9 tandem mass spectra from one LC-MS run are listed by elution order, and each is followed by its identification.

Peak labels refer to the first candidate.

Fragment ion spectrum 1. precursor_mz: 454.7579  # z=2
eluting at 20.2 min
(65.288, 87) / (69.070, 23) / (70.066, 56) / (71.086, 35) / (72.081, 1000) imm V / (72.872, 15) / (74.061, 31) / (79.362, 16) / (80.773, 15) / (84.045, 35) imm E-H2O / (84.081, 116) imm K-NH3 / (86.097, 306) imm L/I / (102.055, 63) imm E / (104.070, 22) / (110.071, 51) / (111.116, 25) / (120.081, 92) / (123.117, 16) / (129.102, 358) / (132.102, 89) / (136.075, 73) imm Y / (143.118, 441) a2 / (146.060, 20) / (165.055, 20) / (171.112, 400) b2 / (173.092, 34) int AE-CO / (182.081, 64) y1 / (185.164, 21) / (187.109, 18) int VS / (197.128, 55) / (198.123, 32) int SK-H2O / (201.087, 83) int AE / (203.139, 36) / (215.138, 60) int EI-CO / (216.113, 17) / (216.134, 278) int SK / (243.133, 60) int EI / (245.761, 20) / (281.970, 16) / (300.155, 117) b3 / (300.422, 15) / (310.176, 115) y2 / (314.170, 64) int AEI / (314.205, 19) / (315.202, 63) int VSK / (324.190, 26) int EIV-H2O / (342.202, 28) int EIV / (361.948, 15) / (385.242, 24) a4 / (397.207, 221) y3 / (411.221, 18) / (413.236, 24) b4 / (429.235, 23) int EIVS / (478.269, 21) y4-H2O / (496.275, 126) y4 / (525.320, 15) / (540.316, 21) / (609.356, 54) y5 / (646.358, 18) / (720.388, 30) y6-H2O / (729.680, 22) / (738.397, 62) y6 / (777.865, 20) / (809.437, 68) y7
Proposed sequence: VAEIVSKY
Match confidence: 99%
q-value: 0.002
Residues the ladder does not order: none

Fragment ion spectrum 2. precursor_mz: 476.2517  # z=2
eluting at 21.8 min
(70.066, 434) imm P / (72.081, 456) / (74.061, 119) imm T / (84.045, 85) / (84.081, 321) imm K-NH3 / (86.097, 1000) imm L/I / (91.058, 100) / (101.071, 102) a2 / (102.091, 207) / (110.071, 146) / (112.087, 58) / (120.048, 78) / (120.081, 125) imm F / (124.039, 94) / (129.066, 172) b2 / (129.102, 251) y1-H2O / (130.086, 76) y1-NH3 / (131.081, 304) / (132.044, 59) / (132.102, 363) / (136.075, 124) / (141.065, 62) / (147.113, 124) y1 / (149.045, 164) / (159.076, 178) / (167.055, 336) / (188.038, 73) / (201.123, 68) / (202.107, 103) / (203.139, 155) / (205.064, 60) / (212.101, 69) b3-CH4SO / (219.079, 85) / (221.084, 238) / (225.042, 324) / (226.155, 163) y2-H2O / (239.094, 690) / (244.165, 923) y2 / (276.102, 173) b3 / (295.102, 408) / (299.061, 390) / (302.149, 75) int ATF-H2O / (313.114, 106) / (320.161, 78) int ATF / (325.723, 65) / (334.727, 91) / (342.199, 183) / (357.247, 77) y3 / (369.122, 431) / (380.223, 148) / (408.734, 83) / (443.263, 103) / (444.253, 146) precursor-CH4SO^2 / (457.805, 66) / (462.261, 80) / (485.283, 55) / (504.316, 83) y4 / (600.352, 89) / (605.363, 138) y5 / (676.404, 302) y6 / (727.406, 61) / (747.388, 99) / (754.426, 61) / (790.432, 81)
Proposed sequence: AGM[Oxidation]ATFLPK
Match confidence: 99%
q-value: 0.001
Residues the ladder does not order: A1-G2

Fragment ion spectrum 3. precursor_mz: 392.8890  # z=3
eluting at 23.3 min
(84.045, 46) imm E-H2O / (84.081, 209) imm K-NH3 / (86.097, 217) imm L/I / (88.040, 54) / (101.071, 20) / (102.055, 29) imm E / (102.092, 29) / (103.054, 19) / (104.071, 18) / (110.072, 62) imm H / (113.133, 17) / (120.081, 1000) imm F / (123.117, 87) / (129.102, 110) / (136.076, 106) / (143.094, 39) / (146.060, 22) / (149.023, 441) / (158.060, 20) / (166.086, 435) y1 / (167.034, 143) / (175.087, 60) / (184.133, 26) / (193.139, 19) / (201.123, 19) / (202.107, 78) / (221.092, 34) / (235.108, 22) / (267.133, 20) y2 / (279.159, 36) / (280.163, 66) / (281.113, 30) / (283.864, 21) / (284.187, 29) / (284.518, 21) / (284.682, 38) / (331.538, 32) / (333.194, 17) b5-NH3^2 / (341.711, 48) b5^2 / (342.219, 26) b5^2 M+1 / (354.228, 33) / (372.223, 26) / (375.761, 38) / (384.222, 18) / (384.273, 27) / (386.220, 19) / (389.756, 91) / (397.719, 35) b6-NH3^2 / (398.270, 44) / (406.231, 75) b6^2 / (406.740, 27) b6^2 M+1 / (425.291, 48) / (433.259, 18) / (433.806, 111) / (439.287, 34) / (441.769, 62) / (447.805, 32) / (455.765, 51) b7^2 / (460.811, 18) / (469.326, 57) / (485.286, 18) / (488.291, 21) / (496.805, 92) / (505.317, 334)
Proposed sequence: KLRFHEVTF
Match confidence: 98%
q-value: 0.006
Residues the ladder does not order: K1-H5

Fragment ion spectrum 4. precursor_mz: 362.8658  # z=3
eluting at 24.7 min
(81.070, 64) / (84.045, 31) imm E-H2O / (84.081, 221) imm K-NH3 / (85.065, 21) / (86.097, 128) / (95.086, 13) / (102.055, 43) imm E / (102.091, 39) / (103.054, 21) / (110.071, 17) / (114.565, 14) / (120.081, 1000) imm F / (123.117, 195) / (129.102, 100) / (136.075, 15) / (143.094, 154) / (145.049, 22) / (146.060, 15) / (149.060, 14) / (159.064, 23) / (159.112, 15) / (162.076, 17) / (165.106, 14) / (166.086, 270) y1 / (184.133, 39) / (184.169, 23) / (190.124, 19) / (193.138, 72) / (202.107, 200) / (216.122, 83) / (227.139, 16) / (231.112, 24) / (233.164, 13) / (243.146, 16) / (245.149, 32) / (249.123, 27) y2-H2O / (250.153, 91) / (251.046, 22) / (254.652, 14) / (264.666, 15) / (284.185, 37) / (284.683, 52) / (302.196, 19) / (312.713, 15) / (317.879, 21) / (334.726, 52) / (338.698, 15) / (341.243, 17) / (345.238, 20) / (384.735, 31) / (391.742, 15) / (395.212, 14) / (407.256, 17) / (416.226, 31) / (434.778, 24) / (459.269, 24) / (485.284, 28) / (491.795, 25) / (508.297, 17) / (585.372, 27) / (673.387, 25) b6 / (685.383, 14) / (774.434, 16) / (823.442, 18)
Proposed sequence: KTKSVEFTF
Match confidence: 90%
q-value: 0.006
Residues the ladder does not order: K1-E6, F7-T8

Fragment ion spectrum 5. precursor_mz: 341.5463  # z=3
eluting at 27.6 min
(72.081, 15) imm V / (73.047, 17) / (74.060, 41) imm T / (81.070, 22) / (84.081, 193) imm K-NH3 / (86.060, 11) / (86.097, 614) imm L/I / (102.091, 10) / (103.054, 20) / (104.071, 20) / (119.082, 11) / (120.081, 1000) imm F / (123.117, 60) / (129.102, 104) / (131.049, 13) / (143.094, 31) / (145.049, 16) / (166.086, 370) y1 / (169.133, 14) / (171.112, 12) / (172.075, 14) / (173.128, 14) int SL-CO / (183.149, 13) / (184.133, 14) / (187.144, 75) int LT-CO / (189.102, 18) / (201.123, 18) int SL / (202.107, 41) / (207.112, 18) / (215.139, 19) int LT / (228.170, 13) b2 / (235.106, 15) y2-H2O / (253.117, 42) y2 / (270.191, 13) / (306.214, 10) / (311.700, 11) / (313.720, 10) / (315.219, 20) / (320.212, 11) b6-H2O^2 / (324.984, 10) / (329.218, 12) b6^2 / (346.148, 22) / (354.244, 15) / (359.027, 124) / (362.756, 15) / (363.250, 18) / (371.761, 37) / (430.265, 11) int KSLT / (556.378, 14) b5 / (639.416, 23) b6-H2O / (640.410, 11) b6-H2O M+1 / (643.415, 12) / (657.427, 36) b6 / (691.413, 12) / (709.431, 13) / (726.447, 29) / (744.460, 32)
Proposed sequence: KVKSLTISF
Match confidence: 99%
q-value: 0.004
Residues the ladder does not order: K1-V2, K3-L5

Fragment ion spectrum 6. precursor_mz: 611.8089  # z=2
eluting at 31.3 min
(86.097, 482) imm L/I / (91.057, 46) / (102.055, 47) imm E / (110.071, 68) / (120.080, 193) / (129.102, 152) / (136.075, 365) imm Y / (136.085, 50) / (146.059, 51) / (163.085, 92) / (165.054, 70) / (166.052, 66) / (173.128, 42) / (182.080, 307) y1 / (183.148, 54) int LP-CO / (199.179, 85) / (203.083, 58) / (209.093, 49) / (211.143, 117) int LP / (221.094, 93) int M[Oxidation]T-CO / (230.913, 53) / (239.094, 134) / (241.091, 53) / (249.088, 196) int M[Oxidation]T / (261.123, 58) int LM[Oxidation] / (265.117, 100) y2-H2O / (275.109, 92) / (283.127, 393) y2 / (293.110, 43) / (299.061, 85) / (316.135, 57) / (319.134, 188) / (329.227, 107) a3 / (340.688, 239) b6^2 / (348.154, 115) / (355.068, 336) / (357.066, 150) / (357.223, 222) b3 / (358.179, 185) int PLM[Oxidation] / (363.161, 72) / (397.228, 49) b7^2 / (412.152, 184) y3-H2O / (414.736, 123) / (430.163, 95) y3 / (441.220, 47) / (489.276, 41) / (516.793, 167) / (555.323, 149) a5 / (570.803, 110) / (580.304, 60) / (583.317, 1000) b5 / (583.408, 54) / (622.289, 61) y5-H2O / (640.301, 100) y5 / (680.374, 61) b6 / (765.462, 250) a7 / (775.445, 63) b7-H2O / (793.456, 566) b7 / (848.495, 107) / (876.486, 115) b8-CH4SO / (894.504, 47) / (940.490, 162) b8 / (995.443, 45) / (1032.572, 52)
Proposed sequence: RSLPEPLM[Oxidation]TY
Match confidence: 99%
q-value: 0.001
Residues the ladder does not order: R1-L3, P4-E5

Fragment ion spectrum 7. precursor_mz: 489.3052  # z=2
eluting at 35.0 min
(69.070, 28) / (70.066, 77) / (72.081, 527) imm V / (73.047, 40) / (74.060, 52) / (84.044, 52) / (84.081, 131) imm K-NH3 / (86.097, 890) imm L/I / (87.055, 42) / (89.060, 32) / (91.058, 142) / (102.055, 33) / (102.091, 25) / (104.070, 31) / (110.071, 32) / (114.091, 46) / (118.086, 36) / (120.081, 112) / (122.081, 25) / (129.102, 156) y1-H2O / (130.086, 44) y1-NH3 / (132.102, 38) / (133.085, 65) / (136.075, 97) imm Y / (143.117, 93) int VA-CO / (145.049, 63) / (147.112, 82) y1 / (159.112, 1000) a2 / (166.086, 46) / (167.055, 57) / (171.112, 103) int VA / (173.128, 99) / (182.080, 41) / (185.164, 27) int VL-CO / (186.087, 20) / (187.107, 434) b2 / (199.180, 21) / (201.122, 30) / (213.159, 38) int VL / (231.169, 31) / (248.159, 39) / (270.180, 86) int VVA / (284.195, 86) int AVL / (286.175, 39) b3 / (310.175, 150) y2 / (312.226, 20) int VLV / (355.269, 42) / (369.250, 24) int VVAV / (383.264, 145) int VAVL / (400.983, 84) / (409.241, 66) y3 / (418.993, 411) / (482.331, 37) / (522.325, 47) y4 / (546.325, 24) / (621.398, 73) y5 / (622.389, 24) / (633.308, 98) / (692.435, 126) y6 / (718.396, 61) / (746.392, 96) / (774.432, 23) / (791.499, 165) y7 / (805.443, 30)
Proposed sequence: SVVAVLVYK
Match confidence: 99%
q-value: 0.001
Residues the ladder does not order: S1-V2

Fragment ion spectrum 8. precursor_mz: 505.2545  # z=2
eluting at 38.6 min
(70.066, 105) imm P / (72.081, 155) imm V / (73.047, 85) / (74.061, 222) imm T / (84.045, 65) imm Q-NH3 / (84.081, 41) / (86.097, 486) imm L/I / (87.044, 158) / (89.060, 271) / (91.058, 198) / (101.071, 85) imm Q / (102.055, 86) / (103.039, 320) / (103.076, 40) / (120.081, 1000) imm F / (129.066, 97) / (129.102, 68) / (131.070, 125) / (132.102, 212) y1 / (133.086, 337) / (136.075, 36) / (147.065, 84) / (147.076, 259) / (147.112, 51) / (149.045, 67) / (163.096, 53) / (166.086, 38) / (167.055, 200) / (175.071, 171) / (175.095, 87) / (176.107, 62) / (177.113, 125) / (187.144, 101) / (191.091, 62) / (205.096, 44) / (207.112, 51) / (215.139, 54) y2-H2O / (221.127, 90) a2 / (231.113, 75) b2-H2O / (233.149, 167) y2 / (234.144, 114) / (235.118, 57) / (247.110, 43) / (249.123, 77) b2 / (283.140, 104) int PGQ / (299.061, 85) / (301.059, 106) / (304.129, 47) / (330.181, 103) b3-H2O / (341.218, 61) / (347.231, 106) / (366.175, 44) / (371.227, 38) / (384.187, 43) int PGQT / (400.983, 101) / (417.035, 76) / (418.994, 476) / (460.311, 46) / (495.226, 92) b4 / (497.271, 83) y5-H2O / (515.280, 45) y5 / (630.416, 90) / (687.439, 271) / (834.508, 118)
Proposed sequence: FTVM[Oxidation]PGQTL
Match confidence: 99%
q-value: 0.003
Residues the ladder does not order: F1-T2, V3-M4, P5-Q7

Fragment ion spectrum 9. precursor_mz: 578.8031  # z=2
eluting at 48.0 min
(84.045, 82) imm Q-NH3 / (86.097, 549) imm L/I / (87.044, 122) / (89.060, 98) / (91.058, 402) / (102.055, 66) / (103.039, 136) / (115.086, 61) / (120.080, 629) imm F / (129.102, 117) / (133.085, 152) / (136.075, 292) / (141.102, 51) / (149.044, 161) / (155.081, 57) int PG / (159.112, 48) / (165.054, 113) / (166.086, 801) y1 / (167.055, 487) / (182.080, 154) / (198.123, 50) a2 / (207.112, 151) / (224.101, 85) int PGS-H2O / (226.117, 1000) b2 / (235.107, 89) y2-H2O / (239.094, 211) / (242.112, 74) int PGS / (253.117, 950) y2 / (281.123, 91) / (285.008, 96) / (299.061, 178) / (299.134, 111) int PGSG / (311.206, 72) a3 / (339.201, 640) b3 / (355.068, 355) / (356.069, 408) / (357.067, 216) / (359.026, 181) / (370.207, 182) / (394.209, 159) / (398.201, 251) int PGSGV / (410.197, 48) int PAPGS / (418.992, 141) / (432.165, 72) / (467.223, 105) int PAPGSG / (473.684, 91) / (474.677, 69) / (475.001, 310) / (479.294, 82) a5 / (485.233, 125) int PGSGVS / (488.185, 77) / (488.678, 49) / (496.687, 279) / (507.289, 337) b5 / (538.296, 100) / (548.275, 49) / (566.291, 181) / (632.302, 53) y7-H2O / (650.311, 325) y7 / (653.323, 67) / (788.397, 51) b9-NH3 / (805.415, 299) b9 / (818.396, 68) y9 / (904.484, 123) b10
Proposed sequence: PQIPAPGSGVSF
Match confidence: 99%
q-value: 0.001
Residues the ladder does not order: P1-Q2, P4-A5, P6-G9

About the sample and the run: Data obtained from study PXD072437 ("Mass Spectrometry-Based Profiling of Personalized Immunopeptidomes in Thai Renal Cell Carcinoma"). Sample organism: Homo sapiens. Experimental condition: material: kidney tumour tissue; clinical group: renal cell carcinoma; extract: HLA class I immunopeptides (W6/32 immunoprecipitation); fraction: 4. The analysis was done without digesting the sample with a protease. Data acquired on Q Exactive HF.